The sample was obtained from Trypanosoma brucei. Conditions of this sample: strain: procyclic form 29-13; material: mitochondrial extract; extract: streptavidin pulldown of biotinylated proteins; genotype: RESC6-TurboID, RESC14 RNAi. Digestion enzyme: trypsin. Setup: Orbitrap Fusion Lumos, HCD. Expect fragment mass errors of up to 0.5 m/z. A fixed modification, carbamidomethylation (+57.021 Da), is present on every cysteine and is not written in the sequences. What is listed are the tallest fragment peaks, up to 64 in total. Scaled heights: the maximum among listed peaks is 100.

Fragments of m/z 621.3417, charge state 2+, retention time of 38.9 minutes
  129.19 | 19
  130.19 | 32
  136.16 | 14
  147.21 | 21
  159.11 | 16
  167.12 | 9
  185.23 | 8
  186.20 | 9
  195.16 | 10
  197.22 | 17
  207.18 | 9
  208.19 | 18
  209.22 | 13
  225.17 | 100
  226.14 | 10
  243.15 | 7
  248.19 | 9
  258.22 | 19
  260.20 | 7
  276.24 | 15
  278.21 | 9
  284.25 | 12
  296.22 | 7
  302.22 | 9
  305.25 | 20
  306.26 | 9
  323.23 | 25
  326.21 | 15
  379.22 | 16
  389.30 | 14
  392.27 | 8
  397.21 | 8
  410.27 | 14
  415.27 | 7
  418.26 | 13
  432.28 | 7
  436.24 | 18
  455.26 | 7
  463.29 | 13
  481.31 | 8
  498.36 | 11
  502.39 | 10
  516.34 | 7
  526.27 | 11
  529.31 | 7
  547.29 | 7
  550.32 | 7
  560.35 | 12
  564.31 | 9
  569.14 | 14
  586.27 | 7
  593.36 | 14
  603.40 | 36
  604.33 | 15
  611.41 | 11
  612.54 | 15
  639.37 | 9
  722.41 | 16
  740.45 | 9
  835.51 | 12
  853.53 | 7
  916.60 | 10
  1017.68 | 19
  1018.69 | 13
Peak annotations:
147.21  y1+ +K
276.24  y2+ +E
389.30  y3+ +L
502.39  y4+ +L
603.40  y5+ +T
302.22  y5++
916.60  y8+ +EAI
1017.68  y9+ +T
225.17  b2+ +SH
326.21  b3+ +T
455.26  b4+ +E
526.27  b5+ +A
639.37  b6+ +I
740.45  b7+ +T
853.53  b8+ +L
129.19  y1-H2O+
130.19  y1-NH3+
258.22  y2-H2O+
207.18  b2-H2O+
722.41  b7-H2O+
835.51  b8-H2O+
197.22  a2+
611.41  a6+
612.54  parent-H2O++
604.33  y5+ M+1
1018.69  y9+ M+1
Candidates:
  SHTEAITLLEK (99%)
Backbone bonds with an ion: 9 of 10
Protein match: Uncharacterized protein (Tb03.25B21.30, Q57XK5)
Residues: 399-409
Residues whose order the peaks leave open: S1-H2